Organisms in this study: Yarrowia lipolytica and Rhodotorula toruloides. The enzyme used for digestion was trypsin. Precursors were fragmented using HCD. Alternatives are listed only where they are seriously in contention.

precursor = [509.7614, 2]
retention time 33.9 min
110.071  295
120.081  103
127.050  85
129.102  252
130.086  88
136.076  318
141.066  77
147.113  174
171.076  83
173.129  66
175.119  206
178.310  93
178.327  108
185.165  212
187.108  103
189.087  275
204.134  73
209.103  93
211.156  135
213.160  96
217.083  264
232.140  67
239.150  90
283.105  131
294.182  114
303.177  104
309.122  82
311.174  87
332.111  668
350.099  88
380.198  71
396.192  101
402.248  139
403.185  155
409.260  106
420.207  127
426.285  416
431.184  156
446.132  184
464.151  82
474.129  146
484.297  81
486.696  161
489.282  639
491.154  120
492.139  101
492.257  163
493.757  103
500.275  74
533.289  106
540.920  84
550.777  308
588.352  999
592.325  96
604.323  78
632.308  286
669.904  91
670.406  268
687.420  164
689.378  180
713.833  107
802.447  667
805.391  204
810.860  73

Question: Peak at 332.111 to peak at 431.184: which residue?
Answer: Taking the difference yields 99.073, in agreement with valine (V), residue mass 99.068.

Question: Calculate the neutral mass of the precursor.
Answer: 1017.508 Da, obtained as 2 × (m/z − 1.00728).

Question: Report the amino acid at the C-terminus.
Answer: R, that is, arginine.

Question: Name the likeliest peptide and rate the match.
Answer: SEDVVSVAGR
ID confidence: secure

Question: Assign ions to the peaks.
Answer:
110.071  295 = ?
120.081  103 = ?
127.050  85 = ?
129.102  252 = ?
130.086  88 = ?
136.076  318 = ?
141.066  77 = ?
147.113  174 = ?
171.076  83 = ?
173.129  66 = ?
175.119  206 = y1
178.310  93 = ?
178.327  108 = ?
185.165  212 = ?
187.108  103 = ?
189.087  275 = a2
204.134  73 = ?
209.103  93 = ?
211.156  135 = ?
213.160  96 = ?
217.083  264 = b2
232.140  67 = y2
239.150  90 = ?
283.105  131 = ?
294.182  114 = ?
303.177  104 = y3
309.122  82 = ?
311.174  87 = ?
332.111  668 = b3
350.099  88 = ?
380.198  71 = ?
396.192  101 = ?
402.248  139 = y4
403.185  155 = a4
409.260  106 = ?
420.207  127 = ?
426.285  416 = ?
431.184  156 = b4
446.132  184 = ?
464.151  82 = ?
474.129  146 = ?
484.297  81 = ?
486.696  161 = ?
489.282  639 = y5
491.154  120 = ?
492.139  101 = ?
492.257  163 = ?
493.757  103 = ?
500.275  74 = ?
533.289  106 = ?
540.920  84 = ?
550.777  308 = ?
588.352  999 = y6
592.325  96 = ?
604.323  78 = ?
632.308  286 = ?
669.904  91 = ?
670.406  268 = ?
687.420  164 = y7
689.378  180 = ?
713.833  107 = ?
802.447  667 = y8
805.391  204 = ?
810.860  73 = ?

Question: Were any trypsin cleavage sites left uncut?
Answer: None.